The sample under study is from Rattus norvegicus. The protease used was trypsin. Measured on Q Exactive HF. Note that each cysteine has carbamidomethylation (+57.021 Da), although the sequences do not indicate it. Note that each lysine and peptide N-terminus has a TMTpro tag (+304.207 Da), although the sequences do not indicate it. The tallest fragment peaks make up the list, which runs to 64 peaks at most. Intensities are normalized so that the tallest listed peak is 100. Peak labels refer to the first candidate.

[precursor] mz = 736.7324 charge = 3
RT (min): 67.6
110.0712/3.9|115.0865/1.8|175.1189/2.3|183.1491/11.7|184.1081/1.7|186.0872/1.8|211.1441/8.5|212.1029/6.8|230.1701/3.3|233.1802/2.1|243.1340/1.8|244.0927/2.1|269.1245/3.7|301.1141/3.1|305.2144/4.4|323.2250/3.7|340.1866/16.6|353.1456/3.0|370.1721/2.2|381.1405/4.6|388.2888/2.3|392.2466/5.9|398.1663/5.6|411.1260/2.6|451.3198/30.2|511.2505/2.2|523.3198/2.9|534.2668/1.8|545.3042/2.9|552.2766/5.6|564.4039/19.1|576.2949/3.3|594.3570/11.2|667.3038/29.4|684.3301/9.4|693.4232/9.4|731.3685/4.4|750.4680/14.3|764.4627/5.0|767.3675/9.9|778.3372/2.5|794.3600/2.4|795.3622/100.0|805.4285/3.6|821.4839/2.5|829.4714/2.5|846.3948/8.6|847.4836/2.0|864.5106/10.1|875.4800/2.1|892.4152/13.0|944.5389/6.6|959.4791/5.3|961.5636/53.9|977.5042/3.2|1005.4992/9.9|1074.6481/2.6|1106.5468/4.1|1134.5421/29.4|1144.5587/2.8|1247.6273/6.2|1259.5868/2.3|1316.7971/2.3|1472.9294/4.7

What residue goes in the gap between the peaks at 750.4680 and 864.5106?
Here the gap is 114.0426, a match for asparagine (N) with its residue mass of 114.0429.

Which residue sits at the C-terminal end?
Lysine, written K.

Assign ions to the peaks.
y1	451.3198
y2	564.4039
y4	750.4680
y5	864.5106
y6	961.5636
y7	1074.6481
b1	392.2466
b2	552.2766
b3	667.3038
b4	795.3622
b5	892.4152
b6	1005.4992
b7	1134.5421
b8	1247.6273
y5-17	847.4836
y6-17	944.5389
b2-18	534.2668
b4-17	778.3372
a4	767.3675
a6	977.5042
a7	1106.5468
int PL-28	183.1491
int PN-28	184.1081
int PL	211.1441
int PN	212.1029
int LE	243.1340
int DQ	244.0927
int PNG	269.1245
int NGE	301.1141
int PLE	340.1866
int PNGE	398.1663
int PNGEI	511.2505
cleaved tag	305.2144

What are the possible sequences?
SCDQPLEIPNGEIK [99%]

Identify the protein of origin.
Complement factor H (Cfh, Q91YB6), residues 628 to 641.

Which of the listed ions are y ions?
y1, y2, y4, y5, y6 and y7.